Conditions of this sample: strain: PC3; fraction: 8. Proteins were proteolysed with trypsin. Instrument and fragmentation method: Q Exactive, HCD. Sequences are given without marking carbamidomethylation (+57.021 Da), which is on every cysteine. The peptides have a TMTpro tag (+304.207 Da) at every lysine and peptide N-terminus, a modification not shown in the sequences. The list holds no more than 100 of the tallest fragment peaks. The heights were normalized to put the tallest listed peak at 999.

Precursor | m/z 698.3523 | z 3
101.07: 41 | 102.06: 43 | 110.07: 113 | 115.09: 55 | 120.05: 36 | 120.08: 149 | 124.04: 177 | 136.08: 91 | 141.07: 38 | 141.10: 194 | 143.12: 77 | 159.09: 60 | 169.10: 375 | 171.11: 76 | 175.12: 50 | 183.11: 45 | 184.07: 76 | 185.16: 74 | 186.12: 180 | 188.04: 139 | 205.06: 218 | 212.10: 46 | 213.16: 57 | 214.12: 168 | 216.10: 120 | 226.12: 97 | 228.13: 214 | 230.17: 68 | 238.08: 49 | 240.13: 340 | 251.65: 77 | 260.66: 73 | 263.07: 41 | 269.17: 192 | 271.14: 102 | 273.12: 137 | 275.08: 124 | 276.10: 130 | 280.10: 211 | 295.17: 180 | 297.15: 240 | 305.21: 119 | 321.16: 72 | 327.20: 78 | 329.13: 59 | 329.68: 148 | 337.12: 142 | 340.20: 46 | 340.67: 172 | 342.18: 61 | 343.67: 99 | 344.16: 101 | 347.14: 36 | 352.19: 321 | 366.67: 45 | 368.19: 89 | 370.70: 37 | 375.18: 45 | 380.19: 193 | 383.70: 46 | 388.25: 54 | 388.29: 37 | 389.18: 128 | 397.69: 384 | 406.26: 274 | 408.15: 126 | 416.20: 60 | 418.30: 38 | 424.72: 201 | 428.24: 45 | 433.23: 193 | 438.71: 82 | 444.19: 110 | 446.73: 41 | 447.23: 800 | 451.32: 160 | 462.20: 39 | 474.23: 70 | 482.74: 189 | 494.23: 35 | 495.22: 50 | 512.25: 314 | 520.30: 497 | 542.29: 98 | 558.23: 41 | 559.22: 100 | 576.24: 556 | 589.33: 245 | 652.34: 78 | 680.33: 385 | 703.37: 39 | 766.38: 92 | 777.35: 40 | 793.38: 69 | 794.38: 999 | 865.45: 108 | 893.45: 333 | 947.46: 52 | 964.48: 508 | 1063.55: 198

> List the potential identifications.
TNCNVAVINVGAPAAGM[Oxidation]N, near certain, 99%

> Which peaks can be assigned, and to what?
216.10 (y2-CH4SO+), 226.12 (int. GAP), 228.13 (int. VGA), 240.13 (int. APA), 263.07 (y2-NH3+), 271.14 (int. NVG), 273.12 (y3-CH4SO+), 276.10 (int. AGM[Oxidation]), 280.10 (y2+), 297.15 (int. GAPA), 305.21 (whole tag), 327.20 (int. VIN), 337.12 (y3+), 342.18 (int. NVGA), 344.16 (y4-CH4SO+), 347.14 (int. AAGM[Oxidation]), 406.26 (b1+), 408.15 (y4+), 444.19 (int. PAAGM[Oxidation]), 512.25 (y6-CH4SO+), 520.30 (b2+), 559.22 (y6-NH3+), 576.24 (y6+), 652.34 (a3+), 680.33 (b3+), 766.38 (a4+), 777.35 (b4-NH3+), 794.38 (b4+), 865.45 (a5+), 893.45 (b5+), 947.46 (b6-NH3+), 964.48 (b6+), 1063.55 (b7+)

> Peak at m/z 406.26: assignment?
The peak at m/z 406.26 belongs to b1+, i.e. the first residue (T), charge 1+.

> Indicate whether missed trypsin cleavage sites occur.
None were missed.

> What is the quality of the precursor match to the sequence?
Computed m/z 698.3528, giving -0.7 ppm error.